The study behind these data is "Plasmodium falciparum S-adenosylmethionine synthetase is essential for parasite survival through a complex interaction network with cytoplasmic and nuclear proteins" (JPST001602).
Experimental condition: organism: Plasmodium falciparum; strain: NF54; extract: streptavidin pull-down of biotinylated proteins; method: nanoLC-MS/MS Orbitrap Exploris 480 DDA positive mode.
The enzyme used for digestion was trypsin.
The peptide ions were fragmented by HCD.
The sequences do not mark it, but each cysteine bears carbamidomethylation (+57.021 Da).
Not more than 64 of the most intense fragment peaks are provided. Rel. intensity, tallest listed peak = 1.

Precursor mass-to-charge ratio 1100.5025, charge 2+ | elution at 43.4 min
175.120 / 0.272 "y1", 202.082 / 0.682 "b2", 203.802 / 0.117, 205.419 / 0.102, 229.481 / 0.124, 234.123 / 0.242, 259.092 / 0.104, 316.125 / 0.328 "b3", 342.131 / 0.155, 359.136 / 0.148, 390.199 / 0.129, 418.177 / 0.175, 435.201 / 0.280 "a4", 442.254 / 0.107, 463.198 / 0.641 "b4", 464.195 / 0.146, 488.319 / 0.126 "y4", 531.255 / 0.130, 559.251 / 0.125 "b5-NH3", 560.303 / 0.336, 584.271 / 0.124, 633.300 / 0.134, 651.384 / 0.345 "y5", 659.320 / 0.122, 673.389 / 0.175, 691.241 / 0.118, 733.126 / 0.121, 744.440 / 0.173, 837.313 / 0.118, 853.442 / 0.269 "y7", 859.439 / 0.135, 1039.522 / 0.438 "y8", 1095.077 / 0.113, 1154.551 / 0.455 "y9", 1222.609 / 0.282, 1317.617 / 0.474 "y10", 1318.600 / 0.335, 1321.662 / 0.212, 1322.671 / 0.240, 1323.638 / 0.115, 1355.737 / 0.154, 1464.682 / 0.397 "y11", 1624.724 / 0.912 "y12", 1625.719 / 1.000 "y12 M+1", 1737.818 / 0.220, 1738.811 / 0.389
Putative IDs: {"SNNFICFYDWSDYSLIR": "confident"}
Modified residues: only the fixed ones
Calculated mass: 2198.9731 Da
Precursor mass error: +7.9 ppm
Cleavages seen: 12 of 16
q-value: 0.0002
Measured neutral mass: 2198.990 Da
Probable second peptide in the scan: EETFNNENDIEGNTEEIVDTFDALGLNEK, charge 3, m/z 1100.50; its peaks: b2 259.092, y3 390.199, y5 560.303, y6 673.389, y12 1321.662